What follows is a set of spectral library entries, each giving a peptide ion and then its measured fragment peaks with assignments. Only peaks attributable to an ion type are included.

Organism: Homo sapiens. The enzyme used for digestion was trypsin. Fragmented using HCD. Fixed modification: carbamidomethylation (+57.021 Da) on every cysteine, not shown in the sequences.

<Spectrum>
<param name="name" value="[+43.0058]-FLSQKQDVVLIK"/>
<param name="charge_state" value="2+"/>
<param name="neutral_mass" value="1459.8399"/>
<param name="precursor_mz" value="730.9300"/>
<MZ>101.071 120.081 129.103 130.086 147.113 163.087 191.081 201.124 213.159 216.098 260.197 304.166 314.171 373.281 471.255 571.414 686.451 797.478 814.489 890.437 942.591 989.513 1157.686</MZ>
<y>10.4 100.0 46.6 27.8 48.0 21.0 43.2 10.0 4.0 4.7 27.2 14.2 4.0 13.3 3.5 3.6 4.4 4.8 4.8 13.3 10.0 3.6 6.1</y>
<label>"Q immonium" "F immonium" "y1-H2O" "y1-NH3" "y1" "a1" "b1" "internal LS" "internal VL" "internal SQ" "y2" "b2" "internal DVV" "y3" "internal KQDV" "y5" "y6" "y7-NH3" "y7" "b7" "y8" "b8" "y10"</label>
</Spectrum>
Certainty: 0.99